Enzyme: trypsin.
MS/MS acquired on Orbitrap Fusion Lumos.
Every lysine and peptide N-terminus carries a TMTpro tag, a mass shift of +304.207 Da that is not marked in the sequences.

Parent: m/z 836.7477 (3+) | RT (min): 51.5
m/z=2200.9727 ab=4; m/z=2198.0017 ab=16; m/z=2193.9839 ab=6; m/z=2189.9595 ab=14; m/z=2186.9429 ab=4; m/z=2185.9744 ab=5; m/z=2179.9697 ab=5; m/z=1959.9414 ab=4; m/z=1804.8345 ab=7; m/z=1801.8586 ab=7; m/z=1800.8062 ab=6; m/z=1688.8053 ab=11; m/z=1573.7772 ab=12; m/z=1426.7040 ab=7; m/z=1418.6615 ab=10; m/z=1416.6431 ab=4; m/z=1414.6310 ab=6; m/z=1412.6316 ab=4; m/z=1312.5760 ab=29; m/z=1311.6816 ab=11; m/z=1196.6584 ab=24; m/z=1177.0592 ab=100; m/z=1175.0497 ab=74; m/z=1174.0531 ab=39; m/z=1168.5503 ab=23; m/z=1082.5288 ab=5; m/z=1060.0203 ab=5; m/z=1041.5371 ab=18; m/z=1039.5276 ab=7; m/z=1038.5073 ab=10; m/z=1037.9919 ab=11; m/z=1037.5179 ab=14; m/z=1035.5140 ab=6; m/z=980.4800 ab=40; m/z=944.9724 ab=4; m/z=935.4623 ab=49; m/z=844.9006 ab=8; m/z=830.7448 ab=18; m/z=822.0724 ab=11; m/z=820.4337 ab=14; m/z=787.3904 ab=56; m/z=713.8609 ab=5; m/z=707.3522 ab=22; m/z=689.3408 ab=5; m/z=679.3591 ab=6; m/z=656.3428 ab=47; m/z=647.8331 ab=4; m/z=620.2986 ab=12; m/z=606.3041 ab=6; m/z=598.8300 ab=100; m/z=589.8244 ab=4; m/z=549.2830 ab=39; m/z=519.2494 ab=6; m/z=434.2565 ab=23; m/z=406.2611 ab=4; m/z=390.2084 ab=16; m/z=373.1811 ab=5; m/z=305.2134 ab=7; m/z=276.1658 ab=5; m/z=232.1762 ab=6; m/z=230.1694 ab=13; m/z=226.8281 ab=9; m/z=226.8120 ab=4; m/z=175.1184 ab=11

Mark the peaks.
175.1184,y1
276.1658,y2
305.2134,intact tag
373.1811,y3-NH3
390.2084,y3
406.2611,a1
434.2565,b1
519.2494,y4
549.2830,b2
589.8244,y8-H2O²⁺
598.8300,y8²⁺
606.3041,b3
620.2986,y5
647.8331,y9-NH3²⁺
656.3428,y9²⁺
679.3591,a4
689.3408,b4-H2O
707.3522,b4
713.8609,y10²⁺
787.3904,y11²⁺
820.4337,b5
830.7448,p-H2O³⁺
844.9006,y12²⁺
935.4623,b6
944.9724,b12²⁺
980.4800,y15²⁺
1037.9919,y16²⁺
1060.0203,b14²⁺
1082.5288,b7
1196.6584,y8
1311.6816,y9
1312.5760,b9
1426.7040,y10
1573.7772,y11
1688.8053,y12
1959.9414,y15

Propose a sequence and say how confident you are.
  EDGTIDFDDGSKTENTR (confidence 99%)

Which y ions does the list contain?
y1, y2, y3, y4, y5, y8, y9, y10, y11, y12, y15 and y16.